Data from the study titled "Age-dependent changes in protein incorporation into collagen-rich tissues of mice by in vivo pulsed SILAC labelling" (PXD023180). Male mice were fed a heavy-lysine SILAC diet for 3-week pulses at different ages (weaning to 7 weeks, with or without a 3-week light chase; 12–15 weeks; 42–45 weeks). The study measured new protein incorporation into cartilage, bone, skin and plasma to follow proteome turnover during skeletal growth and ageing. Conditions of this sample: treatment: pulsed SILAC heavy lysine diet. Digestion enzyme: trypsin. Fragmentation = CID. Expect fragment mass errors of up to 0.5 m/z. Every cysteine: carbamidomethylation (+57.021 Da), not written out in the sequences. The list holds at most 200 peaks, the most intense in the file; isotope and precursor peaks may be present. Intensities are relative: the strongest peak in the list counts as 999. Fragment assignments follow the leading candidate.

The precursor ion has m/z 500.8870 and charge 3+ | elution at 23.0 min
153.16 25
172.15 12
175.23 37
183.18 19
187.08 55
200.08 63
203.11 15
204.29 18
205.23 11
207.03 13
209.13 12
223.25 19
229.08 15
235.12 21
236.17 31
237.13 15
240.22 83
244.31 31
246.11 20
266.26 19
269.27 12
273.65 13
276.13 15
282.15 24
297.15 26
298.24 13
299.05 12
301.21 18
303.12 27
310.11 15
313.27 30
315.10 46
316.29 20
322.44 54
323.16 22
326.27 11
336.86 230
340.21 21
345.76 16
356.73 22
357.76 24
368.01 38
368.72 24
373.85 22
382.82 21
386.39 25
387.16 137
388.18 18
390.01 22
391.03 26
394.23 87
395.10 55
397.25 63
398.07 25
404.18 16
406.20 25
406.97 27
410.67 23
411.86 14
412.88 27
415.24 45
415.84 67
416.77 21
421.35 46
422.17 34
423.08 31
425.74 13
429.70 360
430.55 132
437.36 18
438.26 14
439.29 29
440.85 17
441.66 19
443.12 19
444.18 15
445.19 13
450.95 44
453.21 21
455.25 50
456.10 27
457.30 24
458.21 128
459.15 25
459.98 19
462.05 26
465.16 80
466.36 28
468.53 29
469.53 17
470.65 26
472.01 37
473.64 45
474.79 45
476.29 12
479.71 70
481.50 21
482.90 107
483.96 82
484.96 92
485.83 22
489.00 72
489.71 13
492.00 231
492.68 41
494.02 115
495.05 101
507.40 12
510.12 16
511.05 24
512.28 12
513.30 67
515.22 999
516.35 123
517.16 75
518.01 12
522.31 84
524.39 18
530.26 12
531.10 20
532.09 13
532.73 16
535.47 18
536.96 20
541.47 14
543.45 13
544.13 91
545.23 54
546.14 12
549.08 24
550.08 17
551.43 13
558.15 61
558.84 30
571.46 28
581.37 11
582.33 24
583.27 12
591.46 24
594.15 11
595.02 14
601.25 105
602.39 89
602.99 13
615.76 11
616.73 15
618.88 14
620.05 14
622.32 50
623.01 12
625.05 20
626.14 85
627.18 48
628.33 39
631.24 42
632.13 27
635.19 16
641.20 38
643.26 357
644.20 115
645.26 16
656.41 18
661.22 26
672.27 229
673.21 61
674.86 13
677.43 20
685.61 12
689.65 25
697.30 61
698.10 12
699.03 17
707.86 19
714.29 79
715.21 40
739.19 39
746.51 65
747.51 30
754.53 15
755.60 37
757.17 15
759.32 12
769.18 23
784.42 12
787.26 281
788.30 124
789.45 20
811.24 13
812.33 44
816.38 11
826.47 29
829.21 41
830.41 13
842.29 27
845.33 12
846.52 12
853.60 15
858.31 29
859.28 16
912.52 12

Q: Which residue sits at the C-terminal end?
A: It is lysine (K).

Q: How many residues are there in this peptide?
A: The peptide has 15 residues.

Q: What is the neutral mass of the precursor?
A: By the relation M = (m/z − 1.00728) × 3, M is 1499.639 Da.

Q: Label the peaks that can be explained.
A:
153.16 y1
240.22 y2
282.15 b3
336.86 b7(2+)
387.16 y3
388.18 y3 13C
394.23 b8(2+)
429.70 b9(2+)
458.21 y4
459.15 y4 13C
494.02 b10(2+)
515.22 y5
516.35 y5 13C
522.31 b11(2+)
544.13 b5
601.25 b6
643.26 y6
644.20 y6 13C
672.27 b7
673.21 b7 13C
714.29 y7
715.21 y7 13C
787.26 b8
788.30 b8 13C
858.31 b9
859.28 b9 13C

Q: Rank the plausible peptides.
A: HSGDFGADAQGAM[Oxidation]SK[Label:13C(6)]
Confidence: confident, 99%
Competing matches: n/a

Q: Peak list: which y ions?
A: y1, y2, y3, y4, y5, y6 and y7.